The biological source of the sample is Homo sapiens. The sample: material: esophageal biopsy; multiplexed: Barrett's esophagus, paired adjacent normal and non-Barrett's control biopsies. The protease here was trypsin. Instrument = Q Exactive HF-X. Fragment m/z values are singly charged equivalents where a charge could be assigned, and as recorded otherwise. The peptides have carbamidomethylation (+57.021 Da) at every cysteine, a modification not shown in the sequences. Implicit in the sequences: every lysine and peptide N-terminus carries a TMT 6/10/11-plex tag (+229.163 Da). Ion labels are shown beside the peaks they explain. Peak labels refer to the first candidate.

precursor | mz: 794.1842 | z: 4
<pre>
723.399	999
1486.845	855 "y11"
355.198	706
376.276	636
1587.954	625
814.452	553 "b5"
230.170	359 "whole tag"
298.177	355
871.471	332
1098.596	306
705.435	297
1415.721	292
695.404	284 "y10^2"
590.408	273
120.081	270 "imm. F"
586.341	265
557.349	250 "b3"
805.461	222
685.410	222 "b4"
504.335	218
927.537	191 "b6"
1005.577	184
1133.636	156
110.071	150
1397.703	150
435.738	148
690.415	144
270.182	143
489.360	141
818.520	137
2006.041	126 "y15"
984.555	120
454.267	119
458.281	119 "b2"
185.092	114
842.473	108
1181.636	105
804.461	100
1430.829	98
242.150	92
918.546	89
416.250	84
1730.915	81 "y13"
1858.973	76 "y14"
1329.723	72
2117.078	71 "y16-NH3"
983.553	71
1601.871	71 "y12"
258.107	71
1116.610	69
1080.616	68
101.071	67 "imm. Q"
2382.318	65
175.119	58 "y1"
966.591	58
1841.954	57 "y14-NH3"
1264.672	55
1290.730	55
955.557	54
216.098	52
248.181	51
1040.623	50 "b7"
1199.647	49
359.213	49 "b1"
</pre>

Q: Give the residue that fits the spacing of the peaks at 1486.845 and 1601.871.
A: A difference of 115.026 is observed; it matches aspartate (D), residue mass 115.027.

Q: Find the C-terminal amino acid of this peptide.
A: R (arginine).

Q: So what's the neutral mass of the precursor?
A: 3172.708 Da = 4 × (m/z − 1.00728).

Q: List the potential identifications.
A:
- EVVQEILQFQEDPQTKEEVASLR (prob. 99%)